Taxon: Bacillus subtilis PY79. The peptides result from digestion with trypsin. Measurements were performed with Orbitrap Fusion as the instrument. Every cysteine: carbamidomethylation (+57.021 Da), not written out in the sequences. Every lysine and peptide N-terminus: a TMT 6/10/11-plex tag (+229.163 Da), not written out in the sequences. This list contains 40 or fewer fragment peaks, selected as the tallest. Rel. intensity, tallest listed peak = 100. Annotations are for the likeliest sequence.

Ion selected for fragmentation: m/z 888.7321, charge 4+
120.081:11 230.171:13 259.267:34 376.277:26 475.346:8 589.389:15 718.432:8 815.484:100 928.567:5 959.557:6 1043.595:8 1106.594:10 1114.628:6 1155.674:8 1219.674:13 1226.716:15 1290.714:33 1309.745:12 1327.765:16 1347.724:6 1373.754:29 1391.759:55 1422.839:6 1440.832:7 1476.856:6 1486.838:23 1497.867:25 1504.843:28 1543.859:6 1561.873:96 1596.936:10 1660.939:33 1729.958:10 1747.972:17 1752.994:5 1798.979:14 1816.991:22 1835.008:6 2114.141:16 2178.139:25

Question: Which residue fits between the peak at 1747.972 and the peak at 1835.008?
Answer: A difference of 87.036 is observed; it matches serine (S), residue mass 87.032.

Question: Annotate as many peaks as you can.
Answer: 815.484 (y5) | 1561.873 (b10) | 1391.759 (b8) | 1290.714 (b7) | 1660.939 (b11) | 1373.754 (b8-18) | 1504.843 (b9) | 376.277 (y1) | 2178.139 (b16) | 1497.867 (b10-64) | 1486.838 (b9-18) | 1816.991 (b13-18) | 1747.972 (b12) | 2114.141 (b16-64) | 1327.765 (b8-64) | 1226.716 (b7-64) | 589.389 (y3) | 230.171 (cleaved tag) | 1219.674 (b6) | 120.081 (imm F) | 1729.958 (b12-18) | 1106.594 (b5) | 1596.936 (b11-64) | 475.346 (y2) | 1043.595 (y7) | 718.432 (y4) | 1155.674 (b6-64) | 959.557 (b4) | 1114.628 (y8) | 1476.856 (a9) | 1835.008 (b13) | 1543.859 (b10-18) | 928.567 (y6)

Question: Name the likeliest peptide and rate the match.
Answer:
- DKQEM[Oxidation]LATIGVSSIDDLFADIPENVK | 0.99